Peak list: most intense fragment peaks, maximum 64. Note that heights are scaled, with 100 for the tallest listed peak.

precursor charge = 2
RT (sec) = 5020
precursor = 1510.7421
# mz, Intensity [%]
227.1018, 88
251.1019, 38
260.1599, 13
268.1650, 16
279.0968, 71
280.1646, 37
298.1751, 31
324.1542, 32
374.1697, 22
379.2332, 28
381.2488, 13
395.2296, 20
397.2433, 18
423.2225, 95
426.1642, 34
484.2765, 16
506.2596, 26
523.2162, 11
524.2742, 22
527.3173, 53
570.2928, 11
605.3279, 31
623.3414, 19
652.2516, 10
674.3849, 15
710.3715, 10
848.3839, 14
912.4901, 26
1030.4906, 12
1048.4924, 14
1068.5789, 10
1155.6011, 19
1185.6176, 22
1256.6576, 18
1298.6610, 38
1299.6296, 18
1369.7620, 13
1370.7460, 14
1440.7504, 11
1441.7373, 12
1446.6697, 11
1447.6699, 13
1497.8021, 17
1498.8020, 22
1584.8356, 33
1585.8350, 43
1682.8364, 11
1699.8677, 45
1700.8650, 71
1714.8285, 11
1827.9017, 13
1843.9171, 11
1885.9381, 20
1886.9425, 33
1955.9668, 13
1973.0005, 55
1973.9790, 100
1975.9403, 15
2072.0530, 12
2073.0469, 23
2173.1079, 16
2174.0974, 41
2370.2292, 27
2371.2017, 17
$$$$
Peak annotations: 260.16 = y2, 527.32 = y5, 674.38 = y6, 912.49 = y8, 1068.58 = y10, 1155.60 = y11, 1256.66 = y12, 1497.80 = y15, 1584.84 = y16, 1699.87 = y17, 1885.94 = y18, 2072.05 = y20, 2173.11 = y21, 279.10 = b2, 426.16 = b3, 523.22 = b4, 652.25 = b5, 848.38 = b7, 1048.49 = b9, 1682.84 = y17-NH3, 1030.49 = b9-H2O, 251.10 = a2, 268.17 = int. PAV, 280.16 = int. PVT-H2O, 298.18 = int. PVT, 324.15 = int. PEP, 374.17 = int. FPE, 381.25 = int. PAVL, 397.24 = int. PVTV, 423.22 = int. PEPV, 484.28 = int. PVTVS, 623.34 = int. PEPVTV, 1498.80 = y15+i, 1585.84 = y16+i, 1700.87 = y17+i, 1886.94 = y18+i, 2073.05 = y20+i, 2174.10 = y21+i
Best candidate: DYFPEPVTVSWN(deam)SGALTSGVHTFPAVLQ
How sure: confident
Mods: deamidation on N12
Molecular formula: C140H202N32O43
Theoretical neutral mass: 3019.4604 Da
Precursor mass error: +3.1 ppm
Intensity explained: 62%
Cleavages seen: 18 of 27
Order taken from the database: D1-Y2, P6-V7, G14-L16, G19-V20, H21-T22, P24-V26, L27-Q28

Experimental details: Origin (species): Homo sapiens. Conditions of this sample: material: serum antibodies; clinical group: pemphigus; extract: desmoglein affinity column unbound fraction; method: LC-MS/MS, Q Exactive Plus. Dissociation method: HCD.